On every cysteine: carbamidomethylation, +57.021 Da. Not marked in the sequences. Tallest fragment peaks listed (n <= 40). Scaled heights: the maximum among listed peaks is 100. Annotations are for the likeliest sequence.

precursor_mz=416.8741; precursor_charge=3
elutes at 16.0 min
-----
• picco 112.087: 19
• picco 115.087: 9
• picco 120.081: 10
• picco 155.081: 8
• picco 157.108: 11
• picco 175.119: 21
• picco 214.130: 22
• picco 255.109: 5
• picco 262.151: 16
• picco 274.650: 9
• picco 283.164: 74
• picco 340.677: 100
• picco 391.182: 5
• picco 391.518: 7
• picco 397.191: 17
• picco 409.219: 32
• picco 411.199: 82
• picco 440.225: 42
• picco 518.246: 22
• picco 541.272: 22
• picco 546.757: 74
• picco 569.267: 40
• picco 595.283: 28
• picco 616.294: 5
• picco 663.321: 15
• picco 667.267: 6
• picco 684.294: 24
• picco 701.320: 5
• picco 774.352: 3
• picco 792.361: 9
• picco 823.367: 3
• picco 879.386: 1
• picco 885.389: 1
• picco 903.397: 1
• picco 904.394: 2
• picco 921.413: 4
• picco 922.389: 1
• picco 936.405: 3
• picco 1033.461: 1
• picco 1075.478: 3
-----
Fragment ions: 175.119 y1+ +R | 262.151 y2+ +S | 409.219 y3+ +F | 283.164 y4++ +R | 340.677 y5++ +D | 518.246 y8++ +PEE | 546.757 y9++ +G | 214.130 b2+ +RG | 440.225 b4+ +PE | 569.267 b5+ +E | 684.294 b6+ +D | 157.108 y1-H2O+ | 274.650 y4-NH3++ | 663.321 y5-NH3+ | 792.361 y6-NH3+ | 921.413 y7-NH3+ | 1075.478 y9-NH3+ | 667.267 b6-NH3+ | 823.367 b7-NH3+ | 541.272 a5+ | 411.199 prec-NH3+++ | 155.081 int(GP) | 112.087 imm(R-NH3) | 120.081 imm(F)
Ranked matches:
  RGPEEDRFSR [99%]
Chemical formula: C51H81N19O18
Calculated monoisotopic mass: 1247.6007 Da
Intensity explained: 87%
Backbone bonds with an ion: 8 of 9
Order taken from the database: P3-E4

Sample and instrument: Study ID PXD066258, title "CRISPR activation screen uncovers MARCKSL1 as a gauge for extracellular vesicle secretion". The origin of the sample is Homo sapiens. Proteins were proteolysed with trypsin. Fragmented by HCD.